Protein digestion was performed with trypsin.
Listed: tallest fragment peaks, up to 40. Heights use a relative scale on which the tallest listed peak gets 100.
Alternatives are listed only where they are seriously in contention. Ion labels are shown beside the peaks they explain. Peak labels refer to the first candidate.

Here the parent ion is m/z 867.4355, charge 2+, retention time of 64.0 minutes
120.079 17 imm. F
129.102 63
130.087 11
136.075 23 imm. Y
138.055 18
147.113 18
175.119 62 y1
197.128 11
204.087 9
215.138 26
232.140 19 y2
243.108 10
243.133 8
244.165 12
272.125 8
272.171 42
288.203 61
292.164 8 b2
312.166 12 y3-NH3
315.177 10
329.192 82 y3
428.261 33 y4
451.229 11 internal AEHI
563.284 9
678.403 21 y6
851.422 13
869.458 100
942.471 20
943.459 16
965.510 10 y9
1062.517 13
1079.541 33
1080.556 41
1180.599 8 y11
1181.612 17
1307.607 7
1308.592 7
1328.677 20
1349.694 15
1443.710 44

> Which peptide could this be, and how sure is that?
YKDFTNSAEHIVPGR
Estimated probability: 90%
Alternative assignments: KYDFTNSAEHIVPGR (5%)
The peaks leave doubt about the order of one residue pair.